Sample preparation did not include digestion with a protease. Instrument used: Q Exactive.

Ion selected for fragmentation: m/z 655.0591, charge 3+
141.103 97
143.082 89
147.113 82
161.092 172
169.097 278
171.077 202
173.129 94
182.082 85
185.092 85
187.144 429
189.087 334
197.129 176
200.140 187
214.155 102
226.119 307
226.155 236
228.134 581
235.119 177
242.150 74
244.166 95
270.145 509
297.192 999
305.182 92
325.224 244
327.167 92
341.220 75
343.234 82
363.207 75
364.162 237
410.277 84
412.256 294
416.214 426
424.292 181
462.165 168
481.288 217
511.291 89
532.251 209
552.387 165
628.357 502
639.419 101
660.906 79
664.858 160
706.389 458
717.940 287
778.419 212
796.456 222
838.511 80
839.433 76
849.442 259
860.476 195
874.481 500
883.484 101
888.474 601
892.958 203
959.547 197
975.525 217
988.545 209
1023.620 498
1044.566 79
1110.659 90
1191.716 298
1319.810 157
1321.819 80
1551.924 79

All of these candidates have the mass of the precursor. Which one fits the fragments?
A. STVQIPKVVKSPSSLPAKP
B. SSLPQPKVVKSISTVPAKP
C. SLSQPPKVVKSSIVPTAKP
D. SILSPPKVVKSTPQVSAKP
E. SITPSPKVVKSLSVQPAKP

Option: A; peptide: STVQIPKVVKSPSSLPAKP. Matches among the b and y ions: 10 for A, 4 for B, 3 for C, 1 for D and 3 for E.

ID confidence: secure, 99%
Ions assigned:
ion	m/z
y2	244.166
y4	412.256
y8	796.456
y9	883.484
y11	1110.659
y14(2+)	717.940
y16(2+)	838.511
b2	189.087
b4	416.214
b15	1551.924
y2-H2O	226.155
y3-H2O	297.192
y12-H2O	1191.716
y13-H2O	1319.810
b2-H2O	171.077
b3-H2O	270.145
b5-H2O	511.291
a2	161.092
internal-PKV	325.224
internal-VQI	341.220
internal-LPAK	410.277
internal-PKVV	424.292
internal-PKVVK	552.387
internal-PKVVKS	639.419